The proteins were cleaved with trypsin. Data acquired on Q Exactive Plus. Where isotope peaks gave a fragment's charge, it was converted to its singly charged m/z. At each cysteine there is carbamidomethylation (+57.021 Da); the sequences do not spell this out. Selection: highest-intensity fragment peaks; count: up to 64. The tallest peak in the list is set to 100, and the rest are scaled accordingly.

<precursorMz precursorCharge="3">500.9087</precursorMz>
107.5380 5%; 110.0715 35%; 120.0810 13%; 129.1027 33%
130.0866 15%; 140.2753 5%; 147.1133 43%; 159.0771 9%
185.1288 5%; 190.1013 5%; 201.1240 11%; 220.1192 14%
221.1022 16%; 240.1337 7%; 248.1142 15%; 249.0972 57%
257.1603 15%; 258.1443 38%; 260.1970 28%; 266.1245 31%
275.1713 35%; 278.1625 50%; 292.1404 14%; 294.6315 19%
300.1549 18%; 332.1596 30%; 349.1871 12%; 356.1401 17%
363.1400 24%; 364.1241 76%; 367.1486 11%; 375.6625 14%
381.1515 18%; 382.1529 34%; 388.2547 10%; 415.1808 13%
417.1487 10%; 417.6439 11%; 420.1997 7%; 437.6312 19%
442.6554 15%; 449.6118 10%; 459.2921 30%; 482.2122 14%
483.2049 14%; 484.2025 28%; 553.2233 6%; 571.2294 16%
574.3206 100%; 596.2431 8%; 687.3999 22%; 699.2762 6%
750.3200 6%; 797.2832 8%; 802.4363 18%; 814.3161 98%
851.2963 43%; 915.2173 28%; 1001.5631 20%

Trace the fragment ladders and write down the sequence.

The precursor ion at m/z 500.9087 carries charge 3+, so its neutral mass is 1499.704 Da.

y-ion series, C-terminus onward, starting at 19.018 (water plus a proton):
y1 147.1133: +128.0955 = K
y2 275.1713: +128.0580 = Q
y3 388.2547: +113.0834 = L/I
y4 459.2921: +71.0374 = A
y5 574.3206: +115.0285 = D
y6 687.3999: +113.0793 = L/I
y7 802.4363: +115.0364 = D
MH+ minus the last y ion: 698.28 = an unresolved gap

Start at 1.007 (a proton) and follow the b series from the N-terminus:
b? 356.1401: +355.1328 = an unresolved gap
b? 484.2025: +128.0624 = Q
b? 571.2294: +87.0269 = S
b? 699.2762: +128.0468 = Q
b? 814.3161: +115.0399 = D

So far the sequence reads [gap 355.1328]QSQDLDALQK, with masses in place of the unread parts. L stands for leucine or isoleucine, which have the same mass.

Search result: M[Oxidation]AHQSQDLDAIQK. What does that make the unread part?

- M[Oxidation]AH: calculated 355.131, observed 355.1328
Calculated mass 1499.704 Da; observed 1499.704 Da.

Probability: 0.98
Assigned peaks: 110.07: Imm-H | 129.10: y1-H2O | 130.09: y1-NH3 | 147.11: y1 | 257.16: y2-H2O | 258.14: y2-NH3 | 275.17: y2 | 292.14: b3-CH4SO | 300.15: int(LDA) | 356.14: b3 | 388.25: y3 | 415.18: int(DLDA) | 420.20: b4-CH4SO | 459.29: y4 | 484.20: b4 | 553.22: b5-H2O | 571.23: b5 | 574.32: y5 | 687.40: y6 | 699.28: b6 | 750.32: b7-CH4SO | 797.28: b7-NH3 | 802.44: y7 | 814.32: b7